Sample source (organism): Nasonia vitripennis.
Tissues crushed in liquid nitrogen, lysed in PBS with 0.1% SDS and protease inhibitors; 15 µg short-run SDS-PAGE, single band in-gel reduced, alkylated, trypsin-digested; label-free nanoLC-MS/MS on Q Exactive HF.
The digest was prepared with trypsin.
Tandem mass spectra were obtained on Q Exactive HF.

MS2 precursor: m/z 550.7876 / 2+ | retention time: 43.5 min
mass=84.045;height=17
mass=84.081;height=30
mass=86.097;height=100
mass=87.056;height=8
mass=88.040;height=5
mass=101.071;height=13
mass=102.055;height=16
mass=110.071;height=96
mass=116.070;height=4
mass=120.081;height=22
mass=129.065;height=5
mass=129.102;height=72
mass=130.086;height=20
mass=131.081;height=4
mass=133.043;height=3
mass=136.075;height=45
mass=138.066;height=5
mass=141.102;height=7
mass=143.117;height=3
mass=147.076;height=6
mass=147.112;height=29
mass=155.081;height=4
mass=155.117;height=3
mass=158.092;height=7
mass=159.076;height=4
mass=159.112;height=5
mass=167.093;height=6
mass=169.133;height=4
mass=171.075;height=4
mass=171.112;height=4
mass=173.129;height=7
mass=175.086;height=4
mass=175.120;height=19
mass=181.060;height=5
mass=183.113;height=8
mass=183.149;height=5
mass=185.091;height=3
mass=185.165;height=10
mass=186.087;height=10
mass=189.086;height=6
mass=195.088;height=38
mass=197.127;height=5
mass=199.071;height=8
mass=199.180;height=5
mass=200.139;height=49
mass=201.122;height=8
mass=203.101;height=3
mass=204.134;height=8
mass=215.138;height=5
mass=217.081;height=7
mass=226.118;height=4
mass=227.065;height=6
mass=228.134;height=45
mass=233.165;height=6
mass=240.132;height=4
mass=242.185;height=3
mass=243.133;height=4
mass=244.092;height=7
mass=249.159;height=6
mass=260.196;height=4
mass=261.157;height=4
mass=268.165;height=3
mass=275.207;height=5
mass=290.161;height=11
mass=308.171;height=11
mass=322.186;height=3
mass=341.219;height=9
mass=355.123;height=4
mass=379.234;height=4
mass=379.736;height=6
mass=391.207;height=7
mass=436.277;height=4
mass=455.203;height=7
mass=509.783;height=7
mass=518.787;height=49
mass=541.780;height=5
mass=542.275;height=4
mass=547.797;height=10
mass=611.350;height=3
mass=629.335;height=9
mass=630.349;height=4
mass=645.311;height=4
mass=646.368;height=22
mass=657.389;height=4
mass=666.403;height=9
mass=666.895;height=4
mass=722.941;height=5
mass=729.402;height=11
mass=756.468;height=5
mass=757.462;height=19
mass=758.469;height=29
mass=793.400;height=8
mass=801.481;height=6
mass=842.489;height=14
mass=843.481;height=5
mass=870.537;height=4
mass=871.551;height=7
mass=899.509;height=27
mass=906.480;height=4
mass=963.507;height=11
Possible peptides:
1) HGLM[Oxidation]PFNLR, 99%
Chemical formula: C49H77N15O12S | Intensity explained: 41% | Cleavages seen: 5 of 8 | Order not shown by the fragments: P5-L8
Fragment assignments: 175.12 y1, 646.37 y5, 793.40 y6, 906.48 y7, 963.51 y8, 195.09 b2, 308.17 b3, 455.20 b4, 158.09 y1-NH3, 629.34 y5-NH3, 729.40 y6-CH4SO, 842.49 y7-CH4SO, 899.51 y8-CH4SO, 290.16 b3-H2O, 391.21 b4-CH4SO, 167.09 a2, 518.79 precursor-CH4SO++, 541.78 precursor-H2O++, 542.28 precursor-NH3++, 86.10 imm(L/I), 87.06 imm(N), 110.07 imm(H), 120.08 imm(F)